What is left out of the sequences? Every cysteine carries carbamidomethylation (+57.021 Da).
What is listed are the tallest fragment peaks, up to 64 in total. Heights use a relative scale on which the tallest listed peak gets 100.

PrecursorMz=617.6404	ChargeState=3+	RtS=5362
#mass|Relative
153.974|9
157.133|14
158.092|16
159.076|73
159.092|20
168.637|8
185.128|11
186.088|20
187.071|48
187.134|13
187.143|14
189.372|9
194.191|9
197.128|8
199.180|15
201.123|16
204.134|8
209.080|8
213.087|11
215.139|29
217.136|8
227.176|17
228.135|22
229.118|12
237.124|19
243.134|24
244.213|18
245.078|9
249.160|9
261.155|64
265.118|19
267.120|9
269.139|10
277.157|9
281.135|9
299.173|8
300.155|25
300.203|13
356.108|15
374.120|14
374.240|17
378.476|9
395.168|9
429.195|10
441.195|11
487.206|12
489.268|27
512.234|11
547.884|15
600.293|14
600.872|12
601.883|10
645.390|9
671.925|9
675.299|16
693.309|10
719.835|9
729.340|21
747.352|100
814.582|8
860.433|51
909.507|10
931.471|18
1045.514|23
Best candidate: DALETYLNALEEDINK, firm
Molecular formula: C80H127N19O31; Calculated monoisotopic mass: 1849.8945 Da; Precursor error: +2.6 ppm; Protein match: Variant sh3 domain containing protein (EHI_148050, C4LSX5); Taxon: Entamoeba histolytica; Precursor neutral mass: 1849.899 Da; Residues whose order the peaks leave open: D1-A2, T5-Y6, N15-K16
Fragment annotation: 261.155 is y2; 374.240 is y3; 489.268 is y4; 747.352 is y6; 860.433 is y7; 931.471 is y8; 1045.514 is y9; 187.071 is b2; 300.155 is b3; 429.195 is b4; 693.309 is b6; 600.293 is y5-H2O; 729.340 is y6-H2O; 512.234 is b5-H2O; 675.299 is b6-H2O; 159.076 is a2; 157.133 is internal-AL-CO; 158.092 is internal-NA-CO; 185.128 is internal-AL; 186.088 is internal-NA; 201.123 is internal-DI-CO; 215.139 is internal-LE-CO; 228.135 is internal-LN; 229.118 is internal-DI; 237.124 is internal-TY-CO; 243.134 is internal-LE; 245.078 is internal-ED; 249.160 is internal-YL-CO; 265.118 is internal-TY; 277.157 is internal-YL; 299.173 is internal-LNA; 356.108 is internal-EED-H2O; 374.120 is internal-EED; 487.206 is internal-LEED

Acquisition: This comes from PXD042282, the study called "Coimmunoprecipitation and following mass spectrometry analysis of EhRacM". Derived from Entamoeba histolytica HM-1:IMSS. Enzyme used for proteolysis: trypsin. Instrument = Orbitrap Fusion Lumos.